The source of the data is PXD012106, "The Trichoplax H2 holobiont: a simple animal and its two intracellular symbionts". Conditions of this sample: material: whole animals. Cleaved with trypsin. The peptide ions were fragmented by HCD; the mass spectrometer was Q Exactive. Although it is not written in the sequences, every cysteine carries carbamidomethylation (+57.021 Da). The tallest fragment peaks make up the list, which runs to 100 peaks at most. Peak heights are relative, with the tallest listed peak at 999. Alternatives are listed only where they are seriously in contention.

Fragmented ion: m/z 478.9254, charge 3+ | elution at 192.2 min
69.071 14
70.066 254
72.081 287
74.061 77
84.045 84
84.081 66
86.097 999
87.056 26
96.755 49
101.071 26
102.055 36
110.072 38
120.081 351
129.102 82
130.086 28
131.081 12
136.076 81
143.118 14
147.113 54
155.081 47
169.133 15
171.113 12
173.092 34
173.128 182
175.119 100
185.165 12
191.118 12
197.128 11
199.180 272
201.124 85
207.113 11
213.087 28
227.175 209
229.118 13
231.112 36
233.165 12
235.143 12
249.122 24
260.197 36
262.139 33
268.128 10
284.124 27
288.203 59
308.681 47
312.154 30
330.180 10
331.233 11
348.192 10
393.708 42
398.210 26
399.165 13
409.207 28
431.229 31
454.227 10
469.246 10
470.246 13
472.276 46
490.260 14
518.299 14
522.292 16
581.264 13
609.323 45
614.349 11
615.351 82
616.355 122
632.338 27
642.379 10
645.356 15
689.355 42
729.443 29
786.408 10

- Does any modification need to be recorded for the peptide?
  No, there is none to report.

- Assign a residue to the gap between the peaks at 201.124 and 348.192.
  A gap of 147.068 fits phenylalanine (F), residue mass 147.068.

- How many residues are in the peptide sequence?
  A total of 13 residues.

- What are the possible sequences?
  SLFTVTPGSEQIR 99%

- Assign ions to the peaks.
  immonium P = 70.066, immonium V = 72.081, immonium T = 74.061, immonium E-H2O = 84.045, immonium L/I = 86.097, immonium Q = 101.071, immonium E = 102.055, immonium F = 120.081, int. PG = 155.081, a2+ = 173.128, y1+ = 175.119, b2+ = 201.124, int. FT-H2O = 231.112, int. FT = 249.122, y2+ = 288.203, b3-H2O+ = 330.180, b3+ = 348.192, y7++ = 393.708, b4-H2O+ = 431.229, y5+ = 632.338, y6+ = 689.355, y7+ = 786.408

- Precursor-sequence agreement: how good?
  The calculated m/z comes out at 478.9244, for an error of +2.0 ppm.

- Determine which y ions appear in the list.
  y1, y2, y5, y6 and y7.

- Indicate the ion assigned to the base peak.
  The m/z 86.097 peak is immonium L/I, meaning the immonium ion of leucine or isoleucine.

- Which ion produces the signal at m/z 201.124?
  m/z 201.124 = b2+; the first 2 residues (SL), charge 1+.